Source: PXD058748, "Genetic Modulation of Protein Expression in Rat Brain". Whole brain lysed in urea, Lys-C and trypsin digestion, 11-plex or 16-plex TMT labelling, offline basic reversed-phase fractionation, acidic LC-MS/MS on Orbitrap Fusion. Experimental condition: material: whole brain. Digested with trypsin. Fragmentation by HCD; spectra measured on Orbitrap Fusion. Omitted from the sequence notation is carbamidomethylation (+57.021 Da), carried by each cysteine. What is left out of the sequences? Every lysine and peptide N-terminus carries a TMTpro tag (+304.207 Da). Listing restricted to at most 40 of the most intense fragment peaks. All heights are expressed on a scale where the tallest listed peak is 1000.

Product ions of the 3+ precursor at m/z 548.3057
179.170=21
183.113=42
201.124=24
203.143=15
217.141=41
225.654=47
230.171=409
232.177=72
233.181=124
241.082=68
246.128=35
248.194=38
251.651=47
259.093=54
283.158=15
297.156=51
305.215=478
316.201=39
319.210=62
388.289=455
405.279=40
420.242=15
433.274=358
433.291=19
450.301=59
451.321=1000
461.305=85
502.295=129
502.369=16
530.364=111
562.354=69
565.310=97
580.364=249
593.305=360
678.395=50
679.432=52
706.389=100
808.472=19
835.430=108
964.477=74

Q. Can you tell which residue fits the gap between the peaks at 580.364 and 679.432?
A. Delta = 99.068; match: valine (V) (residue mass 99.068).

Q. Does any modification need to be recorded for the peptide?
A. The answer is no.

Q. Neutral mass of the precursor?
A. The calculation (m/z − 1.00728) × 3 returns 1641.895 Da.

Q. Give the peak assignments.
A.
241.082 int. EE-H2O
259.093 int. EE
305.215 tag ion
405.279 a1
433.274 b1
451.321 y1
562.354 y2-H2O
565.310 a2
580.364 y2
593.305 b2
678.395 a3
679.432 y3
706.389 b3
808.472 y4
835.430 b4
964.477 b5

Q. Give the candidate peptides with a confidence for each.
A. QCIEEVEK, very strong, 99%